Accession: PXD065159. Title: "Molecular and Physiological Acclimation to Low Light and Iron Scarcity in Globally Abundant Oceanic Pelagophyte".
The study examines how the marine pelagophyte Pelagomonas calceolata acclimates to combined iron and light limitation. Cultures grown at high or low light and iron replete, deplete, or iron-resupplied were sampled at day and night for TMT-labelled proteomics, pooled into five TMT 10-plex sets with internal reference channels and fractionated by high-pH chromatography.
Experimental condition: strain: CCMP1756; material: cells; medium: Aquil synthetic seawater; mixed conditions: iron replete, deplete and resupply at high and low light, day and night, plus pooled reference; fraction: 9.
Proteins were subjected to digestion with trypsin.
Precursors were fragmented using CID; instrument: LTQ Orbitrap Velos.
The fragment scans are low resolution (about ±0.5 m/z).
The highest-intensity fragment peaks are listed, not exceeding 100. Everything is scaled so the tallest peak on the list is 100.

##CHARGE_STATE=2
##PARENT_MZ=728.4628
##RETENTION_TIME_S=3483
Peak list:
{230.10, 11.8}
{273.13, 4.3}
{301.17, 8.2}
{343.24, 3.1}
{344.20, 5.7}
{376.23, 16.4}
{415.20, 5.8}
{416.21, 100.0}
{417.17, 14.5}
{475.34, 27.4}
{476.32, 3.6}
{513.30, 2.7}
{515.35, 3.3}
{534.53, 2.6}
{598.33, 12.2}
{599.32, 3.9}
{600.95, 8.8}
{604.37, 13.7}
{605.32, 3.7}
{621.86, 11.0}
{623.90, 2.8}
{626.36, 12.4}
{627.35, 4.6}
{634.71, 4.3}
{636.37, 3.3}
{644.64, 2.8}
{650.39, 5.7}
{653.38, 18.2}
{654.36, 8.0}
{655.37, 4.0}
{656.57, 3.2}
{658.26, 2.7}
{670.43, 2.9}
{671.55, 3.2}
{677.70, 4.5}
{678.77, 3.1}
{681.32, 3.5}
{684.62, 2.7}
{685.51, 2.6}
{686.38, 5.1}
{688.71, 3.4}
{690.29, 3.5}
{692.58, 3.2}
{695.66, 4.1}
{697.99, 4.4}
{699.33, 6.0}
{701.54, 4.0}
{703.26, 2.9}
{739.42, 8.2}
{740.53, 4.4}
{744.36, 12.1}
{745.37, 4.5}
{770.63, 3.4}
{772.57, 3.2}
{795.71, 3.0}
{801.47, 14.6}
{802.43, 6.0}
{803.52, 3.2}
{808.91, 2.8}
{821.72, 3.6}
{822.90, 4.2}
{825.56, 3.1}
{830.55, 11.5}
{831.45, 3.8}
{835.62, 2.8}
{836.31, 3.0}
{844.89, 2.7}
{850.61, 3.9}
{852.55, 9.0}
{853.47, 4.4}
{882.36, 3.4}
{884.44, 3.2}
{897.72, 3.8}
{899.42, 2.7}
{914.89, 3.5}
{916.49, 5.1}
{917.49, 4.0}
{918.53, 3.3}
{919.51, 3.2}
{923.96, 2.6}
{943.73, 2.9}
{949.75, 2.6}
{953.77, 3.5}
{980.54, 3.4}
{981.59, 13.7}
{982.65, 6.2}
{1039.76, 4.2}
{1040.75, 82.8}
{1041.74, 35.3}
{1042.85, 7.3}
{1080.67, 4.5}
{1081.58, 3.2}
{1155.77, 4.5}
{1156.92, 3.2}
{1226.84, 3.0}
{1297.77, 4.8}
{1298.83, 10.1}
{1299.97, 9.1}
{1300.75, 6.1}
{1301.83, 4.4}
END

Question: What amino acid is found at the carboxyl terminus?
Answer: Lysine (K)

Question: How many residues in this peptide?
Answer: 9 amino acid residues.

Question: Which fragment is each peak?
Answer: 376.23 = y1 +K[TMT6plex], 475.34 = y2 +V, 604.37 = y3 +E, 830.55 = y5 +IL, 1040.75 = y7 +PL, 1155.77 = y8 +D, 301.17 = b1 +[TMT6plex]-A, 416.21 = b2 +D, 513.30 = b3 +P, 626.36 = b4 +L, 739.42 = b5 +I, 852.55 = b6 +L, 981.59 = b7 +E, 1080.67 = b8 +V, 273.13 = a1, 598.33 = a4, 417.17 = b2 isotope, 476.32 = y2 isotope, 605.32 = y3 isotope, 627.35 = b4 isotope, 740.53 = b5 isotope, 831.45 = y5 isotope, 853.47 = b6 isotope, 982.65 = b7 isotope, 1041.74 = y7 isotope, 1081.58 = b8 isotope, 1156.92 = y8 isotope

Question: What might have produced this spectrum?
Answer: [TMT6plex]-ADPLILEVK[TMT6plex], near certain